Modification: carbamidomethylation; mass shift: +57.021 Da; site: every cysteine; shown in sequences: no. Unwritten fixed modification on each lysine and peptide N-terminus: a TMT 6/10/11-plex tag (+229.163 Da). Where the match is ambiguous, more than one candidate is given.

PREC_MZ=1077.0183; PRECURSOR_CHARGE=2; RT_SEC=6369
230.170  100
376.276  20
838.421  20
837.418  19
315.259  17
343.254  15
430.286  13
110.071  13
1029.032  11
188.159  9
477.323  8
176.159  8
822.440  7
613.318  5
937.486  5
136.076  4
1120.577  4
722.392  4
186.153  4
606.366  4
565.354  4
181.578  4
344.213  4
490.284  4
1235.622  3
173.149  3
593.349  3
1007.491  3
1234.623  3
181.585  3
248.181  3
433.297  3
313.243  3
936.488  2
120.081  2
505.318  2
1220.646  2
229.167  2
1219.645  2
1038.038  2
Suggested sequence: ISYEDVLS(+79.97)DSEETK - 0.98
Mods: phosphorylation on S8; Molecular formula: C84[13C]8H148N17[15N]2O37P; Calculated monoisotopic mass: 2152.0230 Da; Precursor error: -0.5 ppm; Explained intensity: 64%; Precursor neutral mass: 2152.022 Da
Annotated peaks:
cleaved tag	230.17
y1	376.28
b5	837.42
a1	315.26
b1	343.25
b2	430.29
y2	477.32
y5	822.44
Y immonium	136.08
b4	722.39
y3	606.37
a3	565.35
b3	593.35
b6	936.49

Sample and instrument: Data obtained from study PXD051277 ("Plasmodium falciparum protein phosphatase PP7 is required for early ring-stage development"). The sample was prepared from Plasmodium falciparum 3D7. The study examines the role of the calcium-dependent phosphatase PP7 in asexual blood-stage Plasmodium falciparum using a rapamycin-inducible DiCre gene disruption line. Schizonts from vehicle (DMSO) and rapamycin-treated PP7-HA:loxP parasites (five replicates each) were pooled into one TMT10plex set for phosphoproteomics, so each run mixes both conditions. Cleavage enzyme: trypsin. The spectra come from Orbitrap Eclipse, and fragmentation was by HCD.